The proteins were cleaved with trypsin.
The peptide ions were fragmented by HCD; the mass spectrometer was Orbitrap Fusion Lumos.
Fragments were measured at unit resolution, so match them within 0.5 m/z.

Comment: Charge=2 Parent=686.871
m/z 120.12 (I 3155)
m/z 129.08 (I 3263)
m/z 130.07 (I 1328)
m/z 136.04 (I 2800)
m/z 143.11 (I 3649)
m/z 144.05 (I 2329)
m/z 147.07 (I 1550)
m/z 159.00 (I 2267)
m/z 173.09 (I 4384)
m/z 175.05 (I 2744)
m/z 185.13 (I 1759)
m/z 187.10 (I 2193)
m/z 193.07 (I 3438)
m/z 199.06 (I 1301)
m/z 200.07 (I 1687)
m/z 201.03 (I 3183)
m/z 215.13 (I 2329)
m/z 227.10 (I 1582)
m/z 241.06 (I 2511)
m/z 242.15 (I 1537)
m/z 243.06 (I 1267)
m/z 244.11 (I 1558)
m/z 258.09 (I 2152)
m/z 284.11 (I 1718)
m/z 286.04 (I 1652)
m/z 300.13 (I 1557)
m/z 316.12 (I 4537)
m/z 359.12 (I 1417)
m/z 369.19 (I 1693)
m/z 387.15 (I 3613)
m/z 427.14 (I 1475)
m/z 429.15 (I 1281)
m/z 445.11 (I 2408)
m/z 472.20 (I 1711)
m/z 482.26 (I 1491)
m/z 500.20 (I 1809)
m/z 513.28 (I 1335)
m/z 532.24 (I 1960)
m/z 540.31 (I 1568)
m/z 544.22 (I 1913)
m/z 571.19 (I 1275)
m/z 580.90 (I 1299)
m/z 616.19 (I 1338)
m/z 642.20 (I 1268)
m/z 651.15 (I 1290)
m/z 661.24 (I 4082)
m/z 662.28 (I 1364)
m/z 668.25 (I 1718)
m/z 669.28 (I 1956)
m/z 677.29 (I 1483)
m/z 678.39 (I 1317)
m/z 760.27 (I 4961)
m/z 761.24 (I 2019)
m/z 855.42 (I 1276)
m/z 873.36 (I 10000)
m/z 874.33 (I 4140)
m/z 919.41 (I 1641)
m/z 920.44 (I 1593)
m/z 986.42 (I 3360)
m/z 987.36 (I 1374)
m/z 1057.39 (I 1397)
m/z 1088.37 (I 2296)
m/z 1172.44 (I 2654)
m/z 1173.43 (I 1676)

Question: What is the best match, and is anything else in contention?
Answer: SLDAILVEEIDR, 99%

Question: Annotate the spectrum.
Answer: y1 (175.05), y4 (532.24), y5 (661.24), y6 (760.27), y7 (873.36), y8 (986.42), y9 (1057.39), y10 (1172.44), b2 (201.03), b3 (316.12), b4 (387.15), b5 (500.20), b4-H2O (369.19), b5-H2O (482.26), a2 (173.09), a4 (359.12), a5 (472.20), y5 isotope (662.28), y6 isotope (761.24), y7 isotope (874.33), y8 isotope (987.36), y10 isotope (1173.43)